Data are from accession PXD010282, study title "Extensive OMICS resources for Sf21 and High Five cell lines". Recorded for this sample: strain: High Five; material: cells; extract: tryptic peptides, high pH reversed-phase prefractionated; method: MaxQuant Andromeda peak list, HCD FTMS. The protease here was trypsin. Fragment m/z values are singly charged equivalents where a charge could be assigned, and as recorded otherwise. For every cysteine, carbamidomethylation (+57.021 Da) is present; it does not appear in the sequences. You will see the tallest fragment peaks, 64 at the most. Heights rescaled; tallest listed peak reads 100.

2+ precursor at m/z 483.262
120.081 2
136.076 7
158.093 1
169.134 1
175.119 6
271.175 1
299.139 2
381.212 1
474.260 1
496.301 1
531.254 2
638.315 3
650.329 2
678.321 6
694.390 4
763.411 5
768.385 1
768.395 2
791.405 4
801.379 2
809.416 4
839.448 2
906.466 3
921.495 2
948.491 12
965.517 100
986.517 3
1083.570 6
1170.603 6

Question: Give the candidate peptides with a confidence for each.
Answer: RDASTFLR
Match confidence: very high

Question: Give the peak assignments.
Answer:
ion	m/z
immonium F	120.081
y1-NH3	158.093
y1	175.119
y2-NH3	271.175
p-H2O++	474.260
b5	531.254
a6	650.329
b6	678.321
y6	694.390
a7	763.411
b7	791.405
y7	809.416
p	965.517

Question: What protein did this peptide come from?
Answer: DNA-directed RNA polymerase subunit beta (LOC118273727, A0A2H1WJP6, Spodoptera frugiperda), residues 891 to 898; the same sequence is also encoded elsewhere (other genes: 1).

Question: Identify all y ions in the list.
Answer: y1, y6 and y7.

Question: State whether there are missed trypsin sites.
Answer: 1, namely after R1.

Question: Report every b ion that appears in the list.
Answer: b5, b6 and b7.